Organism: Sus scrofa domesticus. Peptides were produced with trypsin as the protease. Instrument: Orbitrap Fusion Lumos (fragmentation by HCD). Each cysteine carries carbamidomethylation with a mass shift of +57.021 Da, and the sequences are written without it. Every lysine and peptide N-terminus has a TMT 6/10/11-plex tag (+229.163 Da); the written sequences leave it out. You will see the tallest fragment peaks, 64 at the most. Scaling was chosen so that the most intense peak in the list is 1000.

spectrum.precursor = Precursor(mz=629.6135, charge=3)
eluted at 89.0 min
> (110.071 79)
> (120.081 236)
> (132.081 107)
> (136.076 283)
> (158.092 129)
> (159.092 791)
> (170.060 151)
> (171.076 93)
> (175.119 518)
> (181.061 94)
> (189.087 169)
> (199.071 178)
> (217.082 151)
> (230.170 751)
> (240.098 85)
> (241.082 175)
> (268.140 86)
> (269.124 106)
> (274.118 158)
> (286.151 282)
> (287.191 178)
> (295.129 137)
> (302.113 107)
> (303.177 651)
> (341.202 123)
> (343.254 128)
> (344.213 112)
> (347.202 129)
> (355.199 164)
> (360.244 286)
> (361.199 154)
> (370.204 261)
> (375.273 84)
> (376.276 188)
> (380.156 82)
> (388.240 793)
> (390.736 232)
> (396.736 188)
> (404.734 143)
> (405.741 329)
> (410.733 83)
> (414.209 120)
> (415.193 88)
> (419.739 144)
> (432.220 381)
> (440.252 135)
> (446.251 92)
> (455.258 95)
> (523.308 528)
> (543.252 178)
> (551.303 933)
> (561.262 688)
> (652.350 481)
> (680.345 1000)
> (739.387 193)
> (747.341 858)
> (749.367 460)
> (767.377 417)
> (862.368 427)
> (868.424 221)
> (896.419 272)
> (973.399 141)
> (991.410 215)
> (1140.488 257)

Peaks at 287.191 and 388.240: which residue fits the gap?
The match is threonine (T): gap 101.049, residue mass 101.048.

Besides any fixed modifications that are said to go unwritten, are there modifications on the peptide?
No modification to report.

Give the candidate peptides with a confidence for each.
GTYESEEDWEEQR
Probability correct: 99%
Alternative assignments: n/a

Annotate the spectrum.
136.076 [immonium Y] | 158.092 [y1-NH3] | 159.092 [immonium W] | 175.119 [y1] | 189.087 [int(ES-CO)] | 199.071 [int(ES-H2O)] | 217.082 [int(ES)] | 230.170 [cleaved tag] | 274.118 [int(DW-CO)] | 286.151 [y2-NH3] | 287.191 [b1] | 302.113 [int(DW)] | 303.177 [y2] | 360.244 [a2] | 388.240 [b2] | 414.209 [y3-H2O] | 415.193 [y3-NH3] | 432.220 [y3] | 523.308 [a3] | 543.252 [y4-H2O] | 551.303 [b3] | 561.262 [y4] | 652.350 [a4] | 680.345 [b4] | 747.341 [y5] | 749.367 [b5-H2O] | 767.377 [b5] | 862.368 [y6] | 868.424 [a6] | 896.419 [b6] | 973.399 [y7-H2O] | 991.410 [y7] | 1140.488 [b8]

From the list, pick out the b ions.
b1, b2, b3, b4, b5, b6 and b8.

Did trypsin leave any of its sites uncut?
It has none.

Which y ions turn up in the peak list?
y1, y2, y3, y4, y5, y6 and y7.

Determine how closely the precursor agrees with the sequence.
Calc. m/z 629.6129, error +0.9 ppm.